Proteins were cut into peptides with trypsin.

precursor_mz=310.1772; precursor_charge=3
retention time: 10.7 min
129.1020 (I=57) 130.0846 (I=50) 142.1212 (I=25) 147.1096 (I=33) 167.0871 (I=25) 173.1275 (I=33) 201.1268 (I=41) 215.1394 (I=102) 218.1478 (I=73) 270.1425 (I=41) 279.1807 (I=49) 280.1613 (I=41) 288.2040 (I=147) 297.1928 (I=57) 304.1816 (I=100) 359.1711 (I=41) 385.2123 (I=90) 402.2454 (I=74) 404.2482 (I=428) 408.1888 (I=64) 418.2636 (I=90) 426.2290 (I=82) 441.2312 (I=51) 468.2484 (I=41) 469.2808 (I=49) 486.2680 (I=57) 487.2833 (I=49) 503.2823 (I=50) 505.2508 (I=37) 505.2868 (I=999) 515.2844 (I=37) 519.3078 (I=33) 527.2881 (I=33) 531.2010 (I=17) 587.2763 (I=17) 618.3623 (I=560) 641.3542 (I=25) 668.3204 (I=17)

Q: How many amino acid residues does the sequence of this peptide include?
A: The peptide has 8 residues.

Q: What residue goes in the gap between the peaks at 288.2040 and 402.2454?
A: The residue mass of asparagine (N) is 114.0429, which matches the gap of 114.0414.

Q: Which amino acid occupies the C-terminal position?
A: Arginine (R).

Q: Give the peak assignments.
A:
y2 +LR	288.2040
y3 +N	402.2454
b3 +KPA	297.1928
b4 +E	426.2290
b5 +T	527.2881
y3-NH3	385.2123
y4-NH3	486.2680
b3-H2O	279.1807
b3-NH3	280.1613

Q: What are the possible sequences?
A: KPAETNLR
ID confidence: 99%

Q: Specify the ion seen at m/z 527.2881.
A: The ion at m/z 527.2881 is b5, corresponding to the first 5 residues (KPAET), charge 1+.

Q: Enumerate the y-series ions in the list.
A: y2 and y3.

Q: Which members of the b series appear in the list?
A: b3, b4 and b5.

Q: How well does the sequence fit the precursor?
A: The computed m/z is 310.1785; the error is therefore -4.3 ppm.